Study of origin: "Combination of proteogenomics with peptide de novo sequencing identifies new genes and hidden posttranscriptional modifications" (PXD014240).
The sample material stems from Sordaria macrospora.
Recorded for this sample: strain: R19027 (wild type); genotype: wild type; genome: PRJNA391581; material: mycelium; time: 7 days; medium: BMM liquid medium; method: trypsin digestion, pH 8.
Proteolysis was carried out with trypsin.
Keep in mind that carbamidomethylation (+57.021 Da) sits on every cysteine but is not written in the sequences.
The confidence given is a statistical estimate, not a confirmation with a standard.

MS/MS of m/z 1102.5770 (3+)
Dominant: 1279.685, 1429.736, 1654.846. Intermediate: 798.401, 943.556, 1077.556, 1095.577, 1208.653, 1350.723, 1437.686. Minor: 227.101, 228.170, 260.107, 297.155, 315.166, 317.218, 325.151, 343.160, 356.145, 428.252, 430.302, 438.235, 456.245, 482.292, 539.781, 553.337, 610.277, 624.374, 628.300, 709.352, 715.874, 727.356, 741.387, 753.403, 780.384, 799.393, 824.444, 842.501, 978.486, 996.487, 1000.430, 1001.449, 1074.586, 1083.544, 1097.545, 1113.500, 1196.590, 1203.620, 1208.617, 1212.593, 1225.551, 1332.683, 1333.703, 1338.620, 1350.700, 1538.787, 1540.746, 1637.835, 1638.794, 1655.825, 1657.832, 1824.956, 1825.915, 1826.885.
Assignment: EGGVLGDVAPTVLAAMGLPQPEEMTGQNLLVKA (99%)
Modified residues: none
Molecular formula: C144H241N37O47S2
Bonds covered: 21 of 32
Species: Sordaria macrospora
Precursor neutral mass: 3304.709 Da
Order not fixed by the main ion series: E1-V4, G6-D7, P10-T11, P19-Q20, G26-L29, V31-A33
Ions assigned: y15 1654.846, y13 1429.736, b14 1279.685, b12 1095.577, b13 1208.653, b15 1350.723, b12-H2O 1077.556, b9 798.401, y9 943.556, b8 727.356, b4-H2O 325.151, internal PTVLAA 553.337, b4 343.160, y10 1074.586, b5-H2O 438.235, b9-H2O 780.384, b5 456.245, y8 842.501, y11 1203.620, b7-H2O 610.277, internal PEE 356.145, a4 315.166, y14-NH3 1540.746, y4 430.302, y3 317.218, y12 1332.683, b7 628.300, internal AMG 260.107, b8-H2O 709.352, internal PE 227.101, y18 2+ 978.486, internal VK 228.170, y17 1824.956, b11 996.487, b17 1538.787, y15-NH3 1637.835, a5 428.252